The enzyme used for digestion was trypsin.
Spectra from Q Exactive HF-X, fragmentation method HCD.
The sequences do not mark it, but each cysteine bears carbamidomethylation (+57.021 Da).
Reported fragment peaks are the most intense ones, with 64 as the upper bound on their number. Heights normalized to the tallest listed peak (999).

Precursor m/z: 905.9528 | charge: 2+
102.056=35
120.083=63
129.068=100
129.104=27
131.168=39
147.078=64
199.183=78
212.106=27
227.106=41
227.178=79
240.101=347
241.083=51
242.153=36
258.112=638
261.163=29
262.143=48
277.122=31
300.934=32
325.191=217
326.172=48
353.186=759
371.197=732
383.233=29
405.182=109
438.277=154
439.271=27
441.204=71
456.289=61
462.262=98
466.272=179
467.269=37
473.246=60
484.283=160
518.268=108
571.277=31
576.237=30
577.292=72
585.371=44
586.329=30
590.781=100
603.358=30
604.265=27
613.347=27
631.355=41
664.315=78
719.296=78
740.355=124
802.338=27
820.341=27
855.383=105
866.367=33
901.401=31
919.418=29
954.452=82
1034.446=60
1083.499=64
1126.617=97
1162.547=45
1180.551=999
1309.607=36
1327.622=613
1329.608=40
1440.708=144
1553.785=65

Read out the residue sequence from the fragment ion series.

The precursor ion (m/z 905.9528, charge 2+) has a neutral mass of 1809.891 Da.

y ladder (C-terminus first), start = water + proton (19.018):
y2 262.143: +243.125 = possibly D + K, or R + S (order not shown)
y4 462.262: +200.119 = possibly L/I + S, or T + V (order not shown)
y5 577.292: +115.030 = D
y6 740.355: +163.063 = Y
y7 855.383: +115.028 = D
y8 954.452: +99.069 = V
y9 1083.499: +129.047 = E
y10 1180.551: +97.052 = P
y11 1327.622: +147.071 = F
y12 1440.708: +113.086 = L/I
y13 1553.785: +113.077 = L/I
Whole peptide (MH+) minus the last y ion: 257.11 = possibly A + W, or E + Q (order not shown)

b ladder, read from the N-terminal end, beginning with a proton (1.007):
b2 258.112: +257.105 = possibly A + W, or E + Q (order not shown)
b3 371.197: +113.085 = L/I
b4 484.283: +113.086 = L/I
b5 631.355: +147.072 = F

Combined: {257.105}LLFPEVDYD{200.119}{243.125}. These steps give only the mass of each gap. Any L could be I.

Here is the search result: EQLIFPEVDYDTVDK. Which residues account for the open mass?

EQ weighs 257.101, for the gap of 257.105.
TV weighs 200.116, for the gap of 200.119.
DK weighs 243.122, for the gap of 243.125.
Whole peptide: calculated 1809.867 Da, measured 1809.891.

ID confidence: almost certain, 99%
Matched peaks: 262.14 = y2, 462.26 = y4, 577.29 = y5, 740.36 = y6, 855.38 = y7, 954.45 = y8, 1083.50 = y9, 1180.55 = y10, 590.78 = y10^2+, 1327.62 = y11, 664.32 = y11^2+, 1440.71 = y12, 1553.79 = y13, 258.11 = b2, 371.20 = b3, 484.28 = b4, 631.36 = b5, 129.10 = y1-18, 1162.55 = y10-18, 1309.61 = y11-18, 240.10 = b2-18, 241.08 = b2-17, 353.19 = b3-18, 466.27 = b4-18, 613.35 = b5-18, 102.06 = a1, 456.29 = a4, 603.36 = a5, 199.18 = int. LI-28, 227.11 = int. PE, 227.18 = int. LI, 242.15 = int. QL, 261.16 = int. IF, 441.20 = int. PEVD, 473.25 = int. FPEV, 604.27 = int. PEVDY, 719.30 = int. PEVDYD, 120.08 = immonium F